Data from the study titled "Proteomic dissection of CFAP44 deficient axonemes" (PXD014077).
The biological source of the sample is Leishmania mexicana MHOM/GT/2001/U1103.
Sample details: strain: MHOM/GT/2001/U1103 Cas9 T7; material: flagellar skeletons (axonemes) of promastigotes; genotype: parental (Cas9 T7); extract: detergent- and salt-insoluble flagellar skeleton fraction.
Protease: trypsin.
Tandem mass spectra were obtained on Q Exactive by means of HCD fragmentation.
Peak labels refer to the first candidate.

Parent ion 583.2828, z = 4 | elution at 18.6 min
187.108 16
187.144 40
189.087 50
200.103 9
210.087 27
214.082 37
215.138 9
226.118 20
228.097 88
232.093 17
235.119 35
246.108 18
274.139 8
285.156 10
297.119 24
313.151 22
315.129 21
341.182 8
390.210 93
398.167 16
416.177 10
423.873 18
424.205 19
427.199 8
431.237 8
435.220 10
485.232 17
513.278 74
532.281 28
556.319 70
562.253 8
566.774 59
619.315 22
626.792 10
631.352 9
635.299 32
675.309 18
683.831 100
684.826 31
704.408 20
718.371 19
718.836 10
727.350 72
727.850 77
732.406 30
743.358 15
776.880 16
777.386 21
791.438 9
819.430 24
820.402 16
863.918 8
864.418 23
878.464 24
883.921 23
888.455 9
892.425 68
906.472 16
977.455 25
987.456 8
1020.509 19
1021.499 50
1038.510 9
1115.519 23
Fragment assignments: 683.831 y14++, 390.210 y3, 228.097 b3-H2O, 727.850 b17++, 727.350 y15++, 892.425 y19++, 566.774 y12++, 189.087 b2, 187.144 internal TL-CO, 214.082 internal SGS-H2O, 235.119 internal PH, 635.299 y13++, 1115.519 y12-NH3, 883.921 y19-NH3++, 315.129 b4-H2O, 777.386 y16++ 13C, 718.371 y6, 424.205 y13+++ 13C, 675.309 y14-NH3++, 246.108 b3, 423.873 y13+++, 232.093 internal SGS, 485.232 y15+++, 820.402 y17++, 776.880 y16++, 187.108 internal SV, 718.836 b17-H2O++, 416.177 b5-H2O, 626.792 y13-NH3++, 200.103 internal AGA, 215.138 internal TL, 562.253 y5, 863.918 y18++, 274.139 internal SSV, 987.456 y10-NH3
Potential peptides: {"TSGSTLGSSVSPHGAGAASRGDQSR": "high"}
Modifications: none
Monoisotopic mass: 2329.1007 Da
Error: +0.6 ppm
Explained intensity: 62%
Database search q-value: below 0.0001
Source protein: Uncharacterized protein (LMXM_36_4260, E9ATL0)